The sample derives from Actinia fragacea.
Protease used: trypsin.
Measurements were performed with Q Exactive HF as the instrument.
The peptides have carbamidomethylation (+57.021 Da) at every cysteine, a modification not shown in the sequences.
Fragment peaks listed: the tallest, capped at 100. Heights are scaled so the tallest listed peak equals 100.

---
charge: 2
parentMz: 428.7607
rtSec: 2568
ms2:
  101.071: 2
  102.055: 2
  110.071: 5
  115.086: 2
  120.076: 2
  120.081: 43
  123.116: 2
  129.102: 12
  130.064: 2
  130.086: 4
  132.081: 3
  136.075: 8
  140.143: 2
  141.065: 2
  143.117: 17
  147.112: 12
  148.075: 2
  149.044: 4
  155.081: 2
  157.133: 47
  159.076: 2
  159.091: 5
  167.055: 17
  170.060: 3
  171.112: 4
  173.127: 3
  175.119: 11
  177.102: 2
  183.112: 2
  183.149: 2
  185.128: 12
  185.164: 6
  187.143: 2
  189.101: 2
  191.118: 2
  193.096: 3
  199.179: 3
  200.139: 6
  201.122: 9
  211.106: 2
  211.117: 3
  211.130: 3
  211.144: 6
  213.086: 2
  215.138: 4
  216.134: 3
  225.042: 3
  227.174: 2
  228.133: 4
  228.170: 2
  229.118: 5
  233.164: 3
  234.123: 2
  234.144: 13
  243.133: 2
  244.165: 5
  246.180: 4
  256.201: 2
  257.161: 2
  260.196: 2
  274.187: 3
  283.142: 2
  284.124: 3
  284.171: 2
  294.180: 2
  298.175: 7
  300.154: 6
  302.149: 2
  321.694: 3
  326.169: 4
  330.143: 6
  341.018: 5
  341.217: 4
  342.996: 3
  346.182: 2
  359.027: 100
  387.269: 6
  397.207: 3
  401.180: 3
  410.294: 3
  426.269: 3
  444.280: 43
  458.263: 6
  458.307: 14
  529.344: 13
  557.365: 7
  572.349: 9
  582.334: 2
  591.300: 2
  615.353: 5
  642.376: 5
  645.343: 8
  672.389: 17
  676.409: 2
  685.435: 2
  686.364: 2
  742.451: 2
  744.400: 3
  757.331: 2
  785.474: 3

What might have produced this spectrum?
ALDIPISK - 0.99

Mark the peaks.
157.133 (a2), 444.280 (y4), 672.389 (y6), 234.144 (y2), 185.128 (b2), 147.112 (y1), 129.102 (y1-18), 298.175 (internal PIS), 557.365 (y5), 300.154 (b3), 326.169 (internal DIP), 130.086 (y1-17), 785.474 (y7), 216.134 (y2-18), 426.269 (y4-18)

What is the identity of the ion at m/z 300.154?
Peak m/z 300.154 -> b3: the first 3 residues (ALD), charge 1+.

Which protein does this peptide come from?
xanthine dehydrogenase (LOC116308284, A0A6P8J3E6, Actinia tenebrosa), residues 1062 to 1069; number of other genes with the same peptide: 2.

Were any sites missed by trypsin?
None present.

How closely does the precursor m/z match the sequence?
Compared with the calculated m/z (428.7606), the error amounts to +0.3 ppm.